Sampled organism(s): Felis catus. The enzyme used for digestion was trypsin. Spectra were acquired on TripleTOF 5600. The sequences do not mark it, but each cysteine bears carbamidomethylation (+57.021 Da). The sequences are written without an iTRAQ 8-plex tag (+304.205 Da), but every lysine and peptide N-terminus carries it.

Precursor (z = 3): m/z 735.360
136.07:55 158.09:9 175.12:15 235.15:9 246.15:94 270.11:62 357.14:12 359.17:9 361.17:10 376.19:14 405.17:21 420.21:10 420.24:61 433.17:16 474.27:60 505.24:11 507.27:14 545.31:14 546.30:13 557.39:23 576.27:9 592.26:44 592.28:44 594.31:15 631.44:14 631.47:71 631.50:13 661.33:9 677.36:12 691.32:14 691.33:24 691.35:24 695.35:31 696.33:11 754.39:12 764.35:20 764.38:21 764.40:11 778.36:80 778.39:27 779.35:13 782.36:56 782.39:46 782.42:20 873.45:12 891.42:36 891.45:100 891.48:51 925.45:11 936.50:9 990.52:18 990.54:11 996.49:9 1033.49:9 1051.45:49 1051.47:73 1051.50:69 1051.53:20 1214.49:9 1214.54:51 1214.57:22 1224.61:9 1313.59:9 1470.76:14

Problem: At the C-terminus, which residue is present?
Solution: That is arginine (R).

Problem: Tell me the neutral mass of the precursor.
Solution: (m/z − 1.00728) × 3 = 2203.058 Da.

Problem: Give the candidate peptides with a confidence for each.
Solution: DSSTSPGDYVLSVSENSR
Chance of being right: 0.99
Runners-up: -

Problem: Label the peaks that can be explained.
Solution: 891.45 (y8); 778.36 (y7); 1051.47 (b8); 270.11 (internal-PGD); 420.24 (b1); 136.07 (Imm-Y); 1214.54 (b9); 782.39 (b5); 592.26 (y5); 695.35 (b4); 691.33 (y6); 764.38 (b5-18); 990.52 (y9); 433.17 (internal-PGDY); 175.12 (y1); 594.31 (b3); 376.19 (y3); 507.27 (b2); 754.39 (a5); 357.14 (internal-SPGD); 873.45 (y8-18); 158.09 (y1-17); 359.17 (y3-17)

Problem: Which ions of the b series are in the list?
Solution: b1, b2, b3, b4, b5, b8 and b9.